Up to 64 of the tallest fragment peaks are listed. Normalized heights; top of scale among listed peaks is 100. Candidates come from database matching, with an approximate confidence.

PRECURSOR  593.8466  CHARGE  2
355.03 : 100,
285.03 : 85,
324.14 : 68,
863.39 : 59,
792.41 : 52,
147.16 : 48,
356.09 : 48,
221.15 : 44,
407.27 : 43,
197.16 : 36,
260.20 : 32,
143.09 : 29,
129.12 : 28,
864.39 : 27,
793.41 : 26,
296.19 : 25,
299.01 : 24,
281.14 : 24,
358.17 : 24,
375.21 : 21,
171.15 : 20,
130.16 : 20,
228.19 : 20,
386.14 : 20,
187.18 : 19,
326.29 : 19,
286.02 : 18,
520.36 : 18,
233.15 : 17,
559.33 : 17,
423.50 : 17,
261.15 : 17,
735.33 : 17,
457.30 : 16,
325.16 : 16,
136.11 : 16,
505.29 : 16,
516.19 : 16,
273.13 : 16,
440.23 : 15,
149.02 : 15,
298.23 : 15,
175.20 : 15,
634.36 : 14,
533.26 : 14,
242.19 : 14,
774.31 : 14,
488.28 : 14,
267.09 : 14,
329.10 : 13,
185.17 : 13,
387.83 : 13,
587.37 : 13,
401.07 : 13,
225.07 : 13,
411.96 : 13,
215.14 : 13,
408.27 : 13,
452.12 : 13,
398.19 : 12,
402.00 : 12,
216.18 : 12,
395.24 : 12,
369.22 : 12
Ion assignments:
  129.12 y1-H2O
  147.16 y1
  197.16 a2
  225.07 b2
  242.19 y2-H2O
  260.20 y2
  296.19 a3
  324.14 b3
  395.24 b4
  407.27 y3
  408.27 y3 iso1
  520.36 y4
  634.36 y5
  735.33 y6
  792.41 y7
  793.41 y7 iso1
  863.39 y8
  864.39 y8 iso1
Candidate sequences:
#1 (-nh3)-QIVAGTNLFIK, very strong, 99%
PTMs: ammonia loss on the N-terminus
Formula: C56H91N13O15
Calculated mass: 1185.6758 Da
Intensity explained: 36%
Backbone bonds with an ion: 9 of 10
From protein: Cystatin-B (Cstb, Q62426)
Protein positions: 46-56
Species: Mus musculus
Residues the ladder does not order: Q1-I2

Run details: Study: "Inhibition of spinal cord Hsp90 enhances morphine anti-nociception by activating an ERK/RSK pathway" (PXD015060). The sample material stems from Mus musculus. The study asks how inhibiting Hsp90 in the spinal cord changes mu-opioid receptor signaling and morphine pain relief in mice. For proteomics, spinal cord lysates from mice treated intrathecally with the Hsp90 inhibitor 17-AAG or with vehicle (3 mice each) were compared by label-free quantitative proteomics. Acquired on Orbitrap Fusion Lumos. Fragment m/z values are accurate only to about 0.5.